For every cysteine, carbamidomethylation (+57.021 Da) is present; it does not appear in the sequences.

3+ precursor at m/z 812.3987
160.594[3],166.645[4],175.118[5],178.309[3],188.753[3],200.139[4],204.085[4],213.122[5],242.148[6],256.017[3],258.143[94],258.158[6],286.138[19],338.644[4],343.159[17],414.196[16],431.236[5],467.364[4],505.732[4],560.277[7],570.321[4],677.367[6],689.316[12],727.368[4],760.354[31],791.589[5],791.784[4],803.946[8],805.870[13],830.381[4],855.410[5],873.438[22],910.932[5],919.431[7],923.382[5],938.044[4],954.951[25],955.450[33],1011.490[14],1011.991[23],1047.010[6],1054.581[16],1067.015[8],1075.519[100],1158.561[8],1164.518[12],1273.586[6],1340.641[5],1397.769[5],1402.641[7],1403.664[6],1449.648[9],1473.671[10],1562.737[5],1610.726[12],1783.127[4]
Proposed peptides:
- GEVGAPGSKGEAGPTGPMGAMGPLGPR (prob. 60%)
- another sequence or form (prob. 40%)
Observed mass: 2434.174 Da
Fragment ions:
- 175.118: y1
- 1011.490: y22 2+
- 1047.010: y23 2+
- 1075.519: y24 2+
- 286.138: b3
- 343.159: b4
- 414.196: b5
- 1067.015: y24-NH3 2+
- 258.143: a3
- 1011.991: y22 2+ isotope

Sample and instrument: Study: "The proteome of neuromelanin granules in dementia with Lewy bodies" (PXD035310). Sample source (organism): Homo sapiens. Digestion: trypsin. Acquired on Orbitrap Fusion Lumos with HCD.